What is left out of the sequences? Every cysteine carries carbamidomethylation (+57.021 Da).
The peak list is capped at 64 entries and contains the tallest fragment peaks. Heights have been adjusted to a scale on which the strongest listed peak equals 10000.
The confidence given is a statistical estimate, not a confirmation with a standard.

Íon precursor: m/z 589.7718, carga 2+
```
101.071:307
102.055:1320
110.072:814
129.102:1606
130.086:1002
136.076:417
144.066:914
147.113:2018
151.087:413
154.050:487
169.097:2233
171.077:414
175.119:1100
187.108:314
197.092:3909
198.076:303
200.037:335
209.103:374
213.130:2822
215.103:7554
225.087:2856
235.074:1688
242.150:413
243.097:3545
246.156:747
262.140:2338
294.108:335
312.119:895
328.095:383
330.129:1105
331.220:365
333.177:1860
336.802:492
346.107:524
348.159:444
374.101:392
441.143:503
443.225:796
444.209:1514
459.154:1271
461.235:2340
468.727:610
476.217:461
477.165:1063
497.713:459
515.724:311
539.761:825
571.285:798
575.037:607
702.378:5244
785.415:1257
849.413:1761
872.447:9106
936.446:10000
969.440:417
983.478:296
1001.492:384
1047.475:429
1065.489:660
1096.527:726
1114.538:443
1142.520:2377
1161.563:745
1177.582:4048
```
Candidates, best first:
1. (+42.01)-AESM(+15.99)LQQADK, 0.80
Annotated peaks: 936.446 -> y8, 872.447 -> y8-CH4SO, 215.103 -> a2, 702.378 -> y6, 243.097 -> b2, 225.087 -> b2-H2O, 461.235 -> y4, 262.140 -> y2, 147.113 -> y1, 333.177 -> y3, 849.413 -> y7, 235.074 -> internal SM(+15.99), 129.102 -> y1-H2O, 444.209 -> y4-NH3, 102.055 -> immonium E, 459.154 -> b4-H2O, 785.415 -> y7-CH4SO, 330.129 -> b3, 477.165 -> b4, 130.086 -> y1-NH3, 312.119 -> b3-H2O, 571.285 -> y5-H2O, 443.225 -> y4-H2O, 1065.489 -> y9, 468.727 -> y8++, 476.217 -> internal SM(+15.99)LQ, 348.159 -> internal SM(+15.99)L, 1047.475 -> y9-H2O, 242.150 -> internal LQ, 1001.492 -> y9-CH4SO, 101.071 -> immonium Q

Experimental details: The sample was taken from Homo sapiens. Recorded for this sample: strain: HEK293; material: cell lysate pull-down (bound fraction); extract: nanotrap immunoprecipitation. Digestion of the proteins employed trypsin. Measured on Q Exactive HF. Fragment peaks have been charge-reduced to 1+ wherever their charge could be determined.